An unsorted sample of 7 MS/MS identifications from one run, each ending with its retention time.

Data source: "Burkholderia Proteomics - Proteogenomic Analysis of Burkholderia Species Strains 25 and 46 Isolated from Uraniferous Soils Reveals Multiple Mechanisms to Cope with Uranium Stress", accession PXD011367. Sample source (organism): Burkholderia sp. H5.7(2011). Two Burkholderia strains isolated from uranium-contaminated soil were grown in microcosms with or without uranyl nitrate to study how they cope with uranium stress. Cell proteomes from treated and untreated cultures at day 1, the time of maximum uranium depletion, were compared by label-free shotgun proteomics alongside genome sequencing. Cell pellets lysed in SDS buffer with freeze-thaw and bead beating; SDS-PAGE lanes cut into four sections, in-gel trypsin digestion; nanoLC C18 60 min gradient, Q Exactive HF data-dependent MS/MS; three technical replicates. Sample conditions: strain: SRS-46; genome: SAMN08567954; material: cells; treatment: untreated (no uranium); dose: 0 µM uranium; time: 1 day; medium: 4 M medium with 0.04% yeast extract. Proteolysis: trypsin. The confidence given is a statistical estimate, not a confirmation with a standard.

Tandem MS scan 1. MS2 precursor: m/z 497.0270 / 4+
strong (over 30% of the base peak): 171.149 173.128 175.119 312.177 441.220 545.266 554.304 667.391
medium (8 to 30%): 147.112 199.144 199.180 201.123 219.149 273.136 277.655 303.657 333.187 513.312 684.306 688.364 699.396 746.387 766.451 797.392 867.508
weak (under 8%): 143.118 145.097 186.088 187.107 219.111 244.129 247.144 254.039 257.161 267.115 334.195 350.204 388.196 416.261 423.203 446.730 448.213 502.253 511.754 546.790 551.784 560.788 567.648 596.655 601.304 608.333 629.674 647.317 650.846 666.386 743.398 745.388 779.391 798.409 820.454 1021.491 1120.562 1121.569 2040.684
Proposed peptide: VVSNKM(ox)DKTVTVLIEHR
Confidence in the match: secure
Explained peaks: 171.149 (a_2) | 173.128 (int TV-CO) | 175.119 (y_1) | 187.107 (int VS) | 199.144 (b_2) | 201.123 (int TV) | 244.129 (int DK) | 277.655 (y_4++) | 312.177 (y_2) | 334.195 (y_5++) | 441.220 (y_3) | 554.304 (y_4) | 650.846 (b_12-H2O++) | 667.391 (y_5) | 766.451 (y_6) | 867.508 (y_7)
Apparently also in the isolation window: C(cam)VSHTVLFPDGTR/3 at m/z 496.91, with 333.187 (y_3) | 448.213 (y_4) | 545.266 (y_5) | 797.392 (b_7)
RT: 32.3 min

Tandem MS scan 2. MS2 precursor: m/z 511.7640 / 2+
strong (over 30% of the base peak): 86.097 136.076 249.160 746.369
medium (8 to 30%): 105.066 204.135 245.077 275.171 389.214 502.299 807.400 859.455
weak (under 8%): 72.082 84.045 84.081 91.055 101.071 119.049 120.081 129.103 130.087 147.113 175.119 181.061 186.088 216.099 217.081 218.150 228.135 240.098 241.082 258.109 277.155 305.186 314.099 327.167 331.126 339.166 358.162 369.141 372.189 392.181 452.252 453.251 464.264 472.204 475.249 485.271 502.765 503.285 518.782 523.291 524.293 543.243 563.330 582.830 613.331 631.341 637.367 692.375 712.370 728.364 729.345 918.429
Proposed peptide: YIDELNAGK
Confidence in the match: secure
Explained peaks: 84.045 (imm E-H2O) | 84.081 (imm K-NH3) | 86.097 (imm L/I) | 129.103 (y_1-H2O) | 130.087 (y_1-NH3) | 136.076 (imm Y) | 147.113 (y_1) | 186.088 (int NA) | 204.135 (y_2) | 217.081 (int DE-CO) | 228.135 (int LN) | 245.077 (int DE) | 249.160 (a_2) | 275.171 (y_3) | 277.155 (b_2) | 358.162 (int IDE) | 372.189 (y_4-NH3) | 389.214 (y_4) | 392.181 (b_3) | 472.204 (int DELN) | 485.271 (y_5-NH3) | 502.299 (y_5) | 613.331 (y_6-H2O) | 631.341 (y_6) | 728.364 (y_7-H2O) | 729.345 (y_7-NH3) | 746.369 (y_7) | 859.455 (y_8)
RT: 27.5 min

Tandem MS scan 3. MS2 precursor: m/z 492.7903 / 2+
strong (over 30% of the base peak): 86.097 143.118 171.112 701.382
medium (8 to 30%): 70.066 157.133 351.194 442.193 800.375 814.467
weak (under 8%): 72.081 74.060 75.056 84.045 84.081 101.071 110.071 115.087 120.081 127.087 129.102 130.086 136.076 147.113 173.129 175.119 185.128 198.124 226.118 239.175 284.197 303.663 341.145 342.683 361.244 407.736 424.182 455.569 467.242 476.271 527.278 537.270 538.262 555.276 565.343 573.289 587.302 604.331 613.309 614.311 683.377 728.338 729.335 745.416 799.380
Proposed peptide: GILPQDTLK
Confidence in the match: secure
Explained peaks: 70.066 (imm P) | 74.060 (imm T) | 84.045 (imm Q-NH3) | 84.081 (imm K-NH3) | 86.097 (imm L/I) | 101.071 (imm Q) | 129.102 (y_1-H2O) | 130.086 (y_1-NH3) | 143.118 (a_2) | 147.113 (y_1) | 171.112 (b_2) | 198.124 (int PQ-CO) | 226.118 (int PQ) | 284.197 (b_3) | 341.145 (int PQD) | 342.683 (y_6-NH3++) | 351.194 (y_6++) | 361.244 (y_3) | 407.736 (y_7++) | 442.193 (int PQDT) | 476.271 (y_4) | 555.276 (int PQDTL) | 587.302 (y_5-NH3) | 604.331 (y_5) | 683.377 (y_6-H2O) | 701.382 (y_6) | 814.467 (y_7)
RT: 34.4 min

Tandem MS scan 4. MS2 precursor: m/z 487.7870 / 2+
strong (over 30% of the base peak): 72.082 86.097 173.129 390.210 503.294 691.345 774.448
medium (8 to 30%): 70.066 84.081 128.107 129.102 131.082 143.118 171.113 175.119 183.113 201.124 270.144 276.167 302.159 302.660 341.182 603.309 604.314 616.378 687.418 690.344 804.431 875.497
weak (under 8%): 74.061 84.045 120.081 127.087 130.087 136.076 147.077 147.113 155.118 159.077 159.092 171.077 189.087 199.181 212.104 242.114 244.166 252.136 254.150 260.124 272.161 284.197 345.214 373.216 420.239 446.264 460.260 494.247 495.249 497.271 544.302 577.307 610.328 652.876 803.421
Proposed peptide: VTSALIGASR
Confidence in the match: secure
Explained peaks: 72.082 (imm V) | 74.061 (imm T) | 86.097 (imm L/I) | 131.082 (int SA-CO) | 143.118 (int IG-CO) | 159.077 (int SA) | 171.077 (int TS-H2O) | 171.113 (int IG) | 173.129 (a_2) | 175.119 (y_1) | 183.113 (b_2-H2O) | 189.087 (int TS) | 201.124 (b_2) | 242.114 (int TSA-H2O) | 254.150 (int SAL-H2O) | 260.124 (int TSA) | 270.144 (b_3-H2O) | 272.161 (int SAL) | 284.197 (int LIG) | 341.182 (b_4-H2O) | 390.210 (y_4) | 503.294 (y_5) | 616.378 (y_6) | 687.418 (y_7) | 774.448 (y_8) | 875.497 (y_9)
RT: 26.6 min

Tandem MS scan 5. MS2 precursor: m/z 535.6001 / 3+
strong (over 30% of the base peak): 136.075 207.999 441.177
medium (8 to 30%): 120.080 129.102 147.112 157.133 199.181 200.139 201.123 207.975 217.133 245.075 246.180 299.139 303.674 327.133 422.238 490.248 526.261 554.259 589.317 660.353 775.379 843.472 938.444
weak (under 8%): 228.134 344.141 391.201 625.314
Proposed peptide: YYNIIYDAVDEVK
Confidence in the match: secure
Explained peaks: 129.102 (y_1-H2O) | 136.075 (imm Y) | 147.112 (y_1) | 200.139 (int NI-CO) | 228.134 (int NI) | 245.075 (int DE) | 246.180 (y_2) | 299.139 (a_2) | 327.133 (b_2) | 344.141 (int VDE) | 441.177 (b_3) | 490.248 (y_4) | 526.261 (y_9++) | 554.259 (b_4) | 589.317 (y_5) | 660.353 (y_6) | 775.379 (y_7) | 938.444 (y_8)
RT: 48.9 min

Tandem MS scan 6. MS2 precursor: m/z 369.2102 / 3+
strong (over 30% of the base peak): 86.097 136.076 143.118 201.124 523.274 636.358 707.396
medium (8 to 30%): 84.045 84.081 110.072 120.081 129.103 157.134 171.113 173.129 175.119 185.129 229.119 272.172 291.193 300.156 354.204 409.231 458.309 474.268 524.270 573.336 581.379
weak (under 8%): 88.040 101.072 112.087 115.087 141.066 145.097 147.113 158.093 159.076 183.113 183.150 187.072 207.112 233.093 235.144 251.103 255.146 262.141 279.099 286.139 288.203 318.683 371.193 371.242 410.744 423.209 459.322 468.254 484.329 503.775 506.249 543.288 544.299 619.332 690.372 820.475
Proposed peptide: VADLALNHPR
Confidence in the match: secure
Explained peaks: 86.097 (imm L/I) | 88.040 (imm D) | 110.072 (imm H) | 112.087 (imm R-NH3) | 143.118 (a_2) | 157.134 (int LA-CO) | 158.093 (y_1-NH3) | 159.076 (int AD-CO) | 171.113 (b_2) | 175.119 (y_1) | 185.129 (int LA) | 187.072 (int AD) | 201.124 (int DL-CO) | 229.119 (int DL) | 255.146 (y_2-NH3) | 262.141 (y_4++) | 272.172 (y_2) | 286.139 (b_3) | 300.156 (int ADL) | 318.683 (y_5++) | 354.204 (y_6++) | 371.193 (int ADLA) | 409.231 (y_3) | 410.744 (y_7++) | 468.254 (y_8++) | 503.775 (y_9++) | 506.249 (y_4-NH3) | 523.274 (y_4) | 619.332 (y_5-NH3) | 636.358 (y_5) | 690.372 (y_6-NH3) | 707.396 (y_6) | 820.475 (y_7)
RT: 24.6 min

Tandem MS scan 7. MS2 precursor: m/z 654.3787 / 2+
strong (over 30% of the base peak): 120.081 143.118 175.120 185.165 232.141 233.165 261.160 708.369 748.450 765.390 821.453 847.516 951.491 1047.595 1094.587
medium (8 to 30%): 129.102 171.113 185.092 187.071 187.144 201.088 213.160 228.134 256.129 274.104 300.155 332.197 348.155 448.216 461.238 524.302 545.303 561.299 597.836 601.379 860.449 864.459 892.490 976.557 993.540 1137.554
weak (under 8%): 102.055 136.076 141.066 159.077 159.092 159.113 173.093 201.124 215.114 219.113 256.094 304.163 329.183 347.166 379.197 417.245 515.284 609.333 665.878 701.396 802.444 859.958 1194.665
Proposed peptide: LFAEVFGQIKR
Confidence in the match: secure
Explained peaks: 102.055 (imm E) | 120.081 (imm F) | 175.120 (y_1) | 233.165 (a_2) | 261.160 (b_2) | 300.155 (int AEV) | 304.163 (int VFG) | 332.197 (b_3) | 348.155 (int FAE) | 461.238 (b_4) | 524.302 (y_9++) | 597.836 (y_10++) | 601.379 (y_5) | 748.450 (y_6) | 847.516 (y_7) | 976.557 (y_8) | 1047.595 (y_9) | 1194.665 (y_10)
Apparently also in the isolation window: GLGESVGFITDGR/2 at m/z 654.34, with 171.113 (b_2) | 228.134 (b_3) | 232.141 (y_2) | 347.166 (y_3) | 448.216 (y_4) | 561.299 (y_5) | 708.369 (y_6) | 765.390 (y_7) | 860.449 (b_9) | 864.459 (y_8) | 951.491 (y_9) | 1137.554 (y_11)
RT: 39.9 min